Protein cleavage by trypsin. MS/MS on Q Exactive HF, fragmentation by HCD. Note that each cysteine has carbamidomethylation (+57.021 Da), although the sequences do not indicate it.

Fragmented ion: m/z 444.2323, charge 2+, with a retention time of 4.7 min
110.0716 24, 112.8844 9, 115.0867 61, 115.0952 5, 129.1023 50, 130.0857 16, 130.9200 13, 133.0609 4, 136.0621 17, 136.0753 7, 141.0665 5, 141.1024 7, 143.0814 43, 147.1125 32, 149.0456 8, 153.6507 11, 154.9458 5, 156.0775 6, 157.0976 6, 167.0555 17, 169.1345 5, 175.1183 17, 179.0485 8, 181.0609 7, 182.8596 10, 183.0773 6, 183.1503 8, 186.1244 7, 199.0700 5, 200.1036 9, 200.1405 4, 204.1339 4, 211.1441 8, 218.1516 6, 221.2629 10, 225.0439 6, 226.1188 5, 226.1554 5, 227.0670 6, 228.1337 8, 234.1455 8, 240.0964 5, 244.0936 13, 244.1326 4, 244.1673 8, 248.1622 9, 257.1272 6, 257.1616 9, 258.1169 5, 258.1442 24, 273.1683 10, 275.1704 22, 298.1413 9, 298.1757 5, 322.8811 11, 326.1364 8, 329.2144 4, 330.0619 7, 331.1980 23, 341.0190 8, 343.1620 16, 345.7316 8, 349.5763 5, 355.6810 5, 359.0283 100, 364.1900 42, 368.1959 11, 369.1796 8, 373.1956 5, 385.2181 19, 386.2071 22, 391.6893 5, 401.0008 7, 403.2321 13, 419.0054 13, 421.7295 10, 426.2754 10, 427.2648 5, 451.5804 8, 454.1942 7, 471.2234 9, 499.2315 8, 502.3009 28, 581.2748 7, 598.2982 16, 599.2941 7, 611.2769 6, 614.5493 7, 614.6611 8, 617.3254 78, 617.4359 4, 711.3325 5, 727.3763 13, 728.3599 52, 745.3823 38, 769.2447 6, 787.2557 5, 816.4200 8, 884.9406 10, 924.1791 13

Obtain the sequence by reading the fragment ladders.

Precursor: m/z 444.2323; charge: 2+; neutral mass: 886.450 Da.

y fragments, read from the C-terminus, starting with one water and one proton (19.018):
y1 147.1125: +128.0947 = K
y2 275.1704: +128.0579 = Q
y3 403.2321: +128.0617 = Q
y4 502.3009: +99.0688 = V
y5 617.3254: +115.0245 = D
y6 745.3823: +128.0569 = Q
y7 816.4200: +71.0377 = A
Remainder from the last y ion to MH+: 71.04 = A

The peptide that matches is AAQDVQQK, with a calculated mass of 886.451 Da.

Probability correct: 99%
Fragment ions: 617.3254 [y(5)], 115.0867 [a(2)], 728.3599 [y(6)-NH3], 129.1023 [y(1)-H2O], 143.0814 [b(2)], 364.1900 [y(6)-H2O 2+], 745.3823 [y(6)], 147.1125 [y(1)], 502.3009 [y(4)], 258.1442 [y(2)-NH3], 386.2071 [y(3)-NH3], 275.1704 [y(2)], 385.2181 [y(3)-H2O], 343.1620 [QDV internal], 130.0857 [y(1)-NH3], 727.3763 [y(6)-H2O], 403.2321 [y(3)], 257.1616 [y(2)-H2O], 471.2234 [QDVQ internal], 816.4200 [y(7)], 373.1956 [y(6) 2+]